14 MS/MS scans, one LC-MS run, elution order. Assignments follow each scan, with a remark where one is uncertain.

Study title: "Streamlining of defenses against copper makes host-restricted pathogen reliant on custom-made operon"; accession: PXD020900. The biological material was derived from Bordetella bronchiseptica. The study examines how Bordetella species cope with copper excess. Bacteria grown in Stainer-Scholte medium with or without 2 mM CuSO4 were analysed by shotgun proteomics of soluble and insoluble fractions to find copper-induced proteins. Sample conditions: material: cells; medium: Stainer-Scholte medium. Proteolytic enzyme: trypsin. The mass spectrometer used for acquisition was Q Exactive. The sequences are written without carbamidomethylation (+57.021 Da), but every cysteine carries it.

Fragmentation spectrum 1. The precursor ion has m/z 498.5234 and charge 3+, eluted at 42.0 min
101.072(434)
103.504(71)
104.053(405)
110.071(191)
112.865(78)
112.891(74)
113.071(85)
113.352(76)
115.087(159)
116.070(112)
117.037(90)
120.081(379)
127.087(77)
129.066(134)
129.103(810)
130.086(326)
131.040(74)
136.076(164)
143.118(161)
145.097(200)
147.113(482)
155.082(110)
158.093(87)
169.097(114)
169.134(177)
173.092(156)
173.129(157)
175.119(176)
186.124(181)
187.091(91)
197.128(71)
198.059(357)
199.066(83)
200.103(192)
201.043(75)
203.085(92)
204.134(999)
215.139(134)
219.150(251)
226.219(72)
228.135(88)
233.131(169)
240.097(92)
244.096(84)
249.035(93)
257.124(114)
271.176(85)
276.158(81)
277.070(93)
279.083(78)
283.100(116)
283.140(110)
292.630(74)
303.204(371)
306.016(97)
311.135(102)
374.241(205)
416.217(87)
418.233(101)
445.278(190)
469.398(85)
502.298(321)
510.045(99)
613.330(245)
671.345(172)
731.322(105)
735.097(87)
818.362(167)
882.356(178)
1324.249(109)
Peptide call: none found

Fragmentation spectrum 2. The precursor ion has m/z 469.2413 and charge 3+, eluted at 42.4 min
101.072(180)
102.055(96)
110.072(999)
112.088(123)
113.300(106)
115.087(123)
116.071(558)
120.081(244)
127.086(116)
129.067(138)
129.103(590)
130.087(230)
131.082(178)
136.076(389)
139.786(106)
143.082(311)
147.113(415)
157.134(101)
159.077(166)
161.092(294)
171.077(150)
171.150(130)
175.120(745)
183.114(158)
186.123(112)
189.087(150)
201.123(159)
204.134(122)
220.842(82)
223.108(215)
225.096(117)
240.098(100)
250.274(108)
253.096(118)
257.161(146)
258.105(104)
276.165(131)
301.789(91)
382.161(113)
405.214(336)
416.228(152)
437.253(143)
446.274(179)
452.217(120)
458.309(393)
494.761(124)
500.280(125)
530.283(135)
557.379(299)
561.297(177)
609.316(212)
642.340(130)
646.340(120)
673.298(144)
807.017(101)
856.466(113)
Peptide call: STSAADTLSRPSGR (very likely)
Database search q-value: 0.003; Protein match: Ribonuclease PH (rph, Q7WI90)
Identified fragments: 112.088 is imm R-NH3; 161.092 is a2; 171.077 is b2-H2O; 175.120 is y1; 189.087 is b2; 258.105 is b3-H2O; 416.228 is y4; 437.253 is y8^2; 494.761 is y9^2; 530.283 is y10^2; 609.316 is y12^2; 642.340 is y6-NH3; 856.466 is y8-NH3

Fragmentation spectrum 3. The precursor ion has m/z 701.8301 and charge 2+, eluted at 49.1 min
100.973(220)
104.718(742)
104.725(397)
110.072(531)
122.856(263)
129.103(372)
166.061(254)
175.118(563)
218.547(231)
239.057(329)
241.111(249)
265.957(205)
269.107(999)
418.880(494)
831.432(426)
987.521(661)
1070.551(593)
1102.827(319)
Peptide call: MHM[+15.9949]GVTAENVAAR (very likely)
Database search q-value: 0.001; Protein match: Acetyl-CoA C-acyltransferase (L490_3211, A0ABR4R9I9)
Identified fragments: 110.072 is imm H; 175.118 is y1; 241.111 is a2; 269.107 is b2; 831.432 is y8; 987.521 is y10

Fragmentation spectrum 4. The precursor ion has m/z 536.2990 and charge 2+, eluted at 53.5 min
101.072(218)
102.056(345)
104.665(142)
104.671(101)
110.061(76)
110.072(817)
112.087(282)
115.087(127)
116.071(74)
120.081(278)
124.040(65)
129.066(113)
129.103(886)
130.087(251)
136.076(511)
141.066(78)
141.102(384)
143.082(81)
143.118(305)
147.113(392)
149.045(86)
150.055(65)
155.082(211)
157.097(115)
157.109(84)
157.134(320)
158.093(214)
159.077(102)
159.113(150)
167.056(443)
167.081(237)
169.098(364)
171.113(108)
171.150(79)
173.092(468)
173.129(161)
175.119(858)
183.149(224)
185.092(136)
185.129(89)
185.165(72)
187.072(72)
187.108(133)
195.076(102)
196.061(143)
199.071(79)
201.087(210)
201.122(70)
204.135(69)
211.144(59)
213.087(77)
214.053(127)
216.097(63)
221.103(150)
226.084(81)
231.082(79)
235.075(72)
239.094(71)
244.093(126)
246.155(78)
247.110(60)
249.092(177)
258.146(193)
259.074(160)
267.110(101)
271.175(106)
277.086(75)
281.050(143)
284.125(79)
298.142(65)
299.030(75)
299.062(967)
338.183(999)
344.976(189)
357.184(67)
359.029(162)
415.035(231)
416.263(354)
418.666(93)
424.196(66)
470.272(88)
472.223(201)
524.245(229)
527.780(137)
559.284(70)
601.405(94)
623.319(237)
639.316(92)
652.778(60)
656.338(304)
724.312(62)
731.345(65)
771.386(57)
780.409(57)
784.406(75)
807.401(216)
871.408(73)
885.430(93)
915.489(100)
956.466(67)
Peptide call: RAELADQLR (likely)
Identified fragments: 101.072 is imm Q; 102.056 is imm E; 112.087 is imm R-NH3; 157.109 is y1-H2O; 158.093 is y1-NH3; 175.119 is y1; 271.175 is y2-NH3; 357.184 is b3; 416.263 is y3; 470.272 is b4; 527.780 is precursor-NH3^2; 639.316 is b6-NH3; 656.338 is b6; 915.489 is y8

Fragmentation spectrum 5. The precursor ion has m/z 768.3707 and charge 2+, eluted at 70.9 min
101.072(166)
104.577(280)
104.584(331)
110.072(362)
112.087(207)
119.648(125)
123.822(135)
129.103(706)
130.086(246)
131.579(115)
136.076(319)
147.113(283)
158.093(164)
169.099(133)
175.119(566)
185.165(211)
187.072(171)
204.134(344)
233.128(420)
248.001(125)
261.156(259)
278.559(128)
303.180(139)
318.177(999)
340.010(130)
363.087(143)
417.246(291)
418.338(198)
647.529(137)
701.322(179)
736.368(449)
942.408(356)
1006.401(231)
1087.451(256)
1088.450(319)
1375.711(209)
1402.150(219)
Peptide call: RGMVQGM[+15.9949]DDIVGGGK (toss-up) or RGM[+15.9949]VQGMDDIVGGGK (toss-up)
The doubt is over which residue is modified.
Protein match: Elongation factor G 1 (fusA1, Q7WRC7)
Identified fragments (first sequence): 101.072 is imm Q; 112.087 is imm R-NH3; 129.103 is y1-H2O; 130.086 is y1-NH3; 147.113 is y1; 204.134 is y2; 261.156 is y3; 318.177 is y4; 417.246 is y5; 736.368 is precursor-CH4SO^2; 942.408 is b9-CH4SO; 1006.401 is b9

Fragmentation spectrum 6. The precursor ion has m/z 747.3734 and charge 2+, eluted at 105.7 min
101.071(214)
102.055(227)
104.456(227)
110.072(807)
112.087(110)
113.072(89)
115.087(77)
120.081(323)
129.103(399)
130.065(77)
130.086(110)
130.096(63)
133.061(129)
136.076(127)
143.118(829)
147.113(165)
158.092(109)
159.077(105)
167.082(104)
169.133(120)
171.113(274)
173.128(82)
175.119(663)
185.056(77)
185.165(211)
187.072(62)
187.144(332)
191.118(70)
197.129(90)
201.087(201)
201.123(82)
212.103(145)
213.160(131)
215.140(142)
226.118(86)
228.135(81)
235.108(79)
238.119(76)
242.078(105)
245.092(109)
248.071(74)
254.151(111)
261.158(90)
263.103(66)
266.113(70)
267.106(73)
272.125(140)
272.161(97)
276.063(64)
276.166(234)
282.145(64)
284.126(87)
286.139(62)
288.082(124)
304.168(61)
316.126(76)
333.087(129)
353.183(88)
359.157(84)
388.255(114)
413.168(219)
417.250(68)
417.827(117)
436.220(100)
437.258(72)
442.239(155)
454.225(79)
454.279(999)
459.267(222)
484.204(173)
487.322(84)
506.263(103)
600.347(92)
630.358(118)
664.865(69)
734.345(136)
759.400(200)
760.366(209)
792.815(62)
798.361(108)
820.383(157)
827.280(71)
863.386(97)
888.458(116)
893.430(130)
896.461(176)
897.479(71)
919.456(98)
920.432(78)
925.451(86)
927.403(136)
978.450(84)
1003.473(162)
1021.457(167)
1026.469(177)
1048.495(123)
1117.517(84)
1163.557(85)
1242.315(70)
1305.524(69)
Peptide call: not identified

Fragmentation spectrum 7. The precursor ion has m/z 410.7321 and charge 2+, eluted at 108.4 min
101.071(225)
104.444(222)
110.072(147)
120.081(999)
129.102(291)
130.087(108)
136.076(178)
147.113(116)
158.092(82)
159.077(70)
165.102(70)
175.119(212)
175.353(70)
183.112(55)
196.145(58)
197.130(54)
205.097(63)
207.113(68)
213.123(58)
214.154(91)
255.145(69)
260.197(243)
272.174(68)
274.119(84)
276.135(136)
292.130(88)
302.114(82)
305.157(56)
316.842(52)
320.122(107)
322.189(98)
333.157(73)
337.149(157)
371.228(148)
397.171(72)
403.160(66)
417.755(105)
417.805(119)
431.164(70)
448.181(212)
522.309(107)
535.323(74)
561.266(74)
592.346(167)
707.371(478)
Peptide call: unknown

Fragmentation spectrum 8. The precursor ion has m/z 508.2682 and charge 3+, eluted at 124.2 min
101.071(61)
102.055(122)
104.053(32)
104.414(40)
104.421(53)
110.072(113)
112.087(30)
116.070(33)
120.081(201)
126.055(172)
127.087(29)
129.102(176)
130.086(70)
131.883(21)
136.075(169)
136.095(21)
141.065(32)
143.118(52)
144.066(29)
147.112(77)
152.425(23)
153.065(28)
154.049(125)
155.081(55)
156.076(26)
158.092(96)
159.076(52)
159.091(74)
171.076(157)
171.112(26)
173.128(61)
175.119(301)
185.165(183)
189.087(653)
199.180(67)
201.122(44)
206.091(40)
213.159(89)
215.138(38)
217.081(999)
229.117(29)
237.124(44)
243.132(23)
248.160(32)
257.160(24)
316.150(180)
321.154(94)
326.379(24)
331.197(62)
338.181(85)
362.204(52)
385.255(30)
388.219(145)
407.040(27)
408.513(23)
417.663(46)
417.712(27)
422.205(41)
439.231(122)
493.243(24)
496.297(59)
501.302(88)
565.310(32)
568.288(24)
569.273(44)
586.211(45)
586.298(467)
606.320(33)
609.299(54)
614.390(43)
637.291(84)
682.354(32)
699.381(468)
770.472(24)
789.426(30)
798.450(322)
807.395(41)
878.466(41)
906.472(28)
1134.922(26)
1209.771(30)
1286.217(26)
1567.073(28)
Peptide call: unidentified
Some peaks fit a peptide that may have been co-isolated: RYTSEIGVIIGPSK/3 at m/z 507.29, with 147.112 is y1; 331.197 is y3; 388.219 is y4; 501.302 is y5; 614.390 is y6; 637.291 is b5; 770.472 is y8; 807.395 is b7; 906.472 is b8

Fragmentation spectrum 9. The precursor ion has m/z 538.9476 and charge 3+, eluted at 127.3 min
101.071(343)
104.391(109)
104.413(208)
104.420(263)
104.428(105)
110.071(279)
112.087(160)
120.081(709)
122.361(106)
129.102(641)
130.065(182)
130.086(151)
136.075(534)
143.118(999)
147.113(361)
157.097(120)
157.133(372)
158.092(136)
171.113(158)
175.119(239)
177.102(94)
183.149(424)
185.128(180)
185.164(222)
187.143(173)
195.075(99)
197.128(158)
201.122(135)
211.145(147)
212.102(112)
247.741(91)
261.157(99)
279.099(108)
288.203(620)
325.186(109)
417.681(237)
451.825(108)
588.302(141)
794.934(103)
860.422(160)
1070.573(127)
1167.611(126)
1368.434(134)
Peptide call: unknown

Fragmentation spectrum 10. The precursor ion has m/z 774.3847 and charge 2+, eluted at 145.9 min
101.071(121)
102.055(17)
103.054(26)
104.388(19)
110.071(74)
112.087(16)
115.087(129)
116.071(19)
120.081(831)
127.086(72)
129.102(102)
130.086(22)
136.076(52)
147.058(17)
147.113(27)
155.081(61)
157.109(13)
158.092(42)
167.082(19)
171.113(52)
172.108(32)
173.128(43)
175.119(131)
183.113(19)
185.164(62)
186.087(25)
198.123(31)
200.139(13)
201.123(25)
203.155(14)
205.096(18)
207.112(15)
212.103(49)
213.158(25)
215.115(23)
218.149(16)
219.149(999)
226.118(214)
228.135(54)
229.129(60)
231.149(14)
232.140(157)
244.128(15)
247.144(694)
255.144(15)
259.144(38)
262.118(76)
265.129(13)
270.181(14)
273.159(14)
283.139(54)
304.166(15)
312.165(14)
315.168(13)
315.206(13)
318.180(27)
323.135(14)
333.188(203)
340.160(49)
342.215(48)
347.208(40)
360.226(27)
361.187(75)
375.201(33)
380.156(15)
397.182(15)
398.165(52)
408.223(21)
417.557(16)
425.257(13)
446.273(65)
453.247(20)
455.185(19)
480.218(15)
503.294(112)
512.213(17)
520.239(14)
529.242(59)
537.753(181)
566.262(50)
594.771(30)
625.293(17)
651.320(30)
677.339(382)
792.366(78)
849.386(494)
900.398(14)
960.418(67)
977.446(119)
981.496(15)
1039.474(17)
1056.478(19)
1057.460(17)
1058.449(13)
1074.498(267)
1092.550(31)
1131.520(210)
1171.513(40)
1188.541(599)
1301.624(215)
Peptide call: [+42.0106]-MAARRQDM[+15.9949]LGQGR (likely)
Identified fragments: 101.071 is imm Q; 112.087 is imm R-NH3; 157.109 is y1-H2O; 158.092 is y1-NH3; 175.119 is y1; 215.115 is y2-NH3; 232.140 is y2; 677.339 is y6; 792.366 is y7

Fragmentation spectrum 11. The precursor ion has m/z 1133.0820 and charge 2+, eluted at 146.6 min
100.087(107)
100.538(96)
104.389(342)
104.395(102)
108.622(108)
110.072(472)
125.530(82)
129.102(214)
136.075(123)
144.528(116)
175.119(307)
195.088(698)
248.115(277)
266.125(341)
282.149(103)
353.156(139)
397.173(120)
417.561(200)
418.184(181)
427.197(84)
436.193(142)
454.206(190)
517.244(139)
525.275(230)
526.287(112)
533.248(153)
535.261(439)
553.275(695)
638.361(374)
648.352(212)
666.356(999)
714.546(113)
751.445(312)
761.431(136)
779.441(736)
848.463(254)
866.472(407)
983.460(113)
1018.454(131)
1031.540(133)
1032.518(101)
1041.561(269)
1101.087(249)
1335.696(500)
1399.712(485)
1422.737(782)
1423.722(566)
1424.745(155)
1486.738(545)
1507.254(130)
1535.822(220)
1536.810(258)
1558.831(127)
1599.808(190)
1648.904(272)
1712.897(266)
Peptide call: HGASTVLISPAAEGTGVIAGGPM[+15.9949]R (very likely)
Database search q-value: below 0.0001; Protein match: Small ribosomal subunit protein uS5 (rpsE, Q7WRA6)
Identified fragments: 110.072 is imm H; 175.119 is y1; 195.088 is b2; 248.115 is b3-H2O; 266.125 is b3; 353.156 is b4; 436.193 is b5-H2O; 454.206 is b5; 525.275 is a6; 533.248 is y5; 535.261 is b6-H2O; 553.275 is b6; 638.361 is a7; 648.352 is b7-H2O; 666.356 is b7; 751.445 is a8; 761.431 is b8-H2O; 779.441 is b8; 848.463 is b9-H2O; 866.472 is b9; 1031.540 is y11; 1101.087 is precursor-CH4SO^2; 1335.696 is y15-CH4SO; 1399.712 is y15; 1422.737 is y16-CH4SO; 1486.738 is y16; 1535.822 is y17-CH4SO; 1599.808 is y17; 1648.904 is y18-CH4SO; 1712.897 is y18

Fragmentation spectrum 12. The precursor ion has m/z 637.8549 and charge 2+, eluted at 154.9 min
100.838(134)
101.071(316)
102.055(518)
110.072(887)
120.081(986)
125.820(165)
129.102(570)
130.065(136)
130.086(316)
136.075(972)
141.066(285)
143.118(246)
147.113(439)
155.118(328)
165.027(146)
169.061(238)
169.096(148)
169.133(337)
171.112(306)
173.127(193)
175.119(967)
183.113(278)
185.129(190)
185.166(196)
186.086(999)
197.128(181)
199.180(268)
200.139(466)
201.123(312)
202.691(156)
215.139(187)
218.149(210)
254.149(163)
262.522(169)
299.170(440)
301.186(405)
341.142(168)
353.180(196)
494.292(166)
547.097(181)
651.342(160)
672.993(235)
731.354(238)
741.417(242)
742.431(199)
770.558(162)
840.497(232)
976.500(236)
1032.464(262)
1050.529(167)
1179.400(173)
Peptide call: not identified

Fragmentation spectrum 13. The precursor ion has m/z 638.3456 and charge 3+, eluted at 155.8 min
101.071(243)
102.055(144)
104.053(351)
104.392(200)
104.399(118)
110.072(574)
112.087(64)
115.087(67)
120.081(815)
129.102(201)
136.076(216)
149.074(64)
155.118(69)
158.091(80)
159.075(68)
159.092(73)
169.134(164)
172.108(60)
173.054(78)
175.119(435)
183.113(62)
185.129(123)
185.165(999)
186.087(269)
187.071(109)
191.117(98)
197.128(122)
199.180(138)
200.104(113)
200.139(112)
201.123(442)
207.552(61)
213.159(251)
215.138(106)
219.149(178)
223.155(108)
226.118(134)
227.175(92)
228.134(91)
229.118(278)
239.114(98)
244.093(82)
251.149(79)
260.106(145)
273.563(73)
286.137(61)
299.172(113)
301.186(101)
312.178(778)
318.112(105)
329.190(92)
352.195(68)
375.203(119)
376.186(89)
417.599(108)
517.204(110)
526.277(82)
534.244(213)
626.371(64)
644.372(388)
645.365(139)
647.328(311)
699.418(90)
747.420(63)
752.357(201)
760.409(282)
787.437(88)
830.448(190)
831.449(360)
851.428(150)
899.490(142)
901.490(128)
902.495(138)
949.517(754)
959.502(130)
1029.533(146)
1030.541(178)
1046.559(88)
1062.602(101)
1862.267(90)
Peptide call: IVDGVETHLPQLLADHR (toss-up)
Identified fragments: 101.071 is imm Q; 102.055 is imm E; 110.072 is imm H; 112.087 is imm R-NH3; 158.091 is y1-NH3; 175.119 is y1; 185.165 is a2; 213.159 is b2; 286.137 is int(GVE); 312.178 is y2; 352.195 is int(THL); 851.428 is b8; 949.517 is y8; 1062.602 is y9
Probable co-eluting peptide: DAMQAILAQCR/2 at m/z 638.81, with 187.071 is b2; 318.112 is b3; 517.204 is b5; 534.244 is y4; 647.328 is y5; 760.409 is y6; 831.449 is y7; 959.502 is y8

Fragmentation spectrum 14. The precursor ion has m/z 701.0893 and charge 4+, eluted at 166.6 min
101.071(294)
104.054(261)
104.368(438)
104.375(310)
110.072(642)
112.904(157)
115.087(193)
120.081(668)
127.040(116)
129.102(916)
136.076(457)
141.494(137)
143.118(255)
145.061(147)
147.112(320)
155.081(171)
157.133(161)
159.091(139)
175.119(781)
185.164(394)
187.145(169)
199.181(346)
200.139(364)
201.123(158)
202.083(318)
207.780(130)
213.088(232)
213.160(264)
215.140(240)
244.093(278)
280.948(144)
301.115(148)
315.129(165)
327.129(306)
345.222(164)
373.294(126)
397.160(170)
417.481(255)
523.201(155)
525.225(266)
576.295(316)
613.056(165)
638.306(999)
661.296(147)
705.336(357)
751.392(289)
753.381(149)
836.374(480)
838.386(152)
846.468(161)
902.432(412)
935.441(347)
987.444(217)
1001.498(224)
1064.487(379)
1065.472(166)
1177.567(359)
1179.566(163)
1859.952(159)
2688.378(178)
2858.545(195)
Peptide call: MGHAGALISGGADTADAKLEVMEACGIR (very likely)
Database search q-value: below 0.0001; Protein match: Succinate--CoA ligase [ADP-forming] subunit alpha (sucD, A0ABR4RC28)
Identified fragments: 104.054 is imm M; 110.072 is imm H; 175.119 is y1; 202.083 is int(SGG); 244.093 is int(GAD); 301.115 is int(GGAD); 345.222 is y3; 397.160 is b4; 525.225 is b6; 576.295 is y5; 638.306 is b7; 705.336 is y6; 751.392 is b8; 836.374 is y7; 935.441 is y8; 1064.487 is y9; 1177.567 is y10